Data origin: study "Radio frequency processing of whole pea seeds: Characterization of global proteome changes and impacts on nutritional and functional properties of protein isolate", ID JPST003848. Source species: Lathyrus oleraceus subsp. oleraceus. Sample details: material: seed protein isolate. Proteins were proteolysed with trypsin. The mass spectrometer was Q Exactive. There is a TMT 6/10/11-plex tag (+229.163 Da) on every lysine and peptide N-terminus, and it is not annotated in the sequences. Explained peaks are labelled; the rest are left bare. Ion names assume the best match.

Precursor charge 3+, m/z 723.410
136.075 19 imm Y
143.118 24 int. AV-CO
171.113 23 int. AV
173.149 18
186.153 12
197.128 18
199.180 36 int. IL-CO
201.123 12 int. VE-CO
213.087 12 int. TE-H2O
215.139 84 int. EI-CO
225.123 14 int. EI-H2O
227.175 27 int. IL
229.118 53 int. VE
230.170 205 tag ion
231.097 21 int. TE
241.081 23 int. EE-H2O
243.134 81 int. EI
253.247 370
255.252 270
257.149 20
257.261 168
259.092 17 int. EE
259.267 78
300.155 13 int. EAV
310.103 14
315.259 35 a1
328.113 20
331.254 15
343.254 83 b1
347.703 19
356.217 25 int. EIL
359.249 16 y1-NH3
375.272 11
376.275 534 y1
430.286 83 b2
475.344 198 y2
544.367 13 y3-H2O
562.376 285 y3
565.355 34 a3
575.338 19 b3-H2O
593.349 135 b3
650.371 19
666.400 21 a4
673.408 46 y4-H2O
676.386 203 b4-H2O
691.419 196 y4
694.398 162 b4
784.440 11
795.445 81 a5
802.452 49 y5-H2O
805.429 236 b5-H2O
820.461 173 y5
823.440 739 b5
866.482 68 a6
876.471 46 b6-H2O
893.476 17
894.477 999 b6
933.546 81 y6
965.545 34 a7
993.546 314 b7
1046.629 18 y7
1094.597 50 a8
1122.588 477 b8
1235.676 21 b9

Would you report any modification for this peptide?
None.

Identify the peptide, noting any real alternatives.
LSYTEAVEILEESVK
P(correct): 0.99

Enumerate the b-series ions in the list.
b1, b2, b3, b4, b5, b6, b7, b8 and b9.